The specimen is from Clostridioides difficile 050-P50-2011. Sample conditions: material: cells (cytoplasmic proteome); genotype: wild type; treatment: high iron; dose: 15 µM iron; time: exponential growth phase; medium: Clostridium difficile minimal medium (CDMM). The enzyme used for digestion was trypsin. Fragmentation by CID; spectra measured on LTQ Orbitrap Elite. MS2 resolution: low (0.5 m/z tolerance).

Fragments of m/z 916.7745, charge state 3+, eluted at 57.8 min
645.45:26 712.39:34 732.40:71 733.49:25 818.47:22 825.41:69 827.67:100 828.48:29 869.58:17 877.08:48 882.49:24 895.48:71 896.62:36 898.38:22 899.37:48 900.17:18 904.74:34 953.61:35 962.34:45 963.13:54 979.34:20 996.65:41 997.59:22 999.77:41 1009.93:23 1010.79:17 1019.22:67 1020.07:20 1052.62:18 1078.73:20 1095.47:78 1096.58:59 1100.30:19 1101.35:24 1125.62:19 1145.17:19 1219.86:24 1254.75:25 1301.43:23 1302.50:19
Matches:
* YQQEYLGNVN(deam)GQVEETYSGQTIVK | possible, 60%
* YQQEYLGN(deam)VNGQVEETYSGQTIVK | unlikely, 15%
* YQQEYLGNVNGQ(deam)VEETYSGQTIVK | unlikely, 10%
Measured neutral mass: 2747.302 Da
Peak labels for the first candidate:
- 645.45: y(6)
- 712.39: b(5)
- 732.40: y(7)
- 733.49: y(7) isotope
- 818.47: y(15)-H2O 2+
- 825.41: b(6)
- 827.67: y(15) 2+
- 877.08: b(15) 2+ or y(16) 2+
- 882.49: b(7)
- 895.48: y(8)
- 896.62: y(8) isotope
- 962.34: y(18) 2+
- 996.65: y(9)
- 997.59: y(9) isotope
- 1019.22: y(19) 2+
- 1052.62: b(18) 2+
- 1095.47: b(9)
- 1096.58: b(9) isotope
- 1125.62: y(10)
- 1145.17: b(20) 2+
- 1254.75: y(11)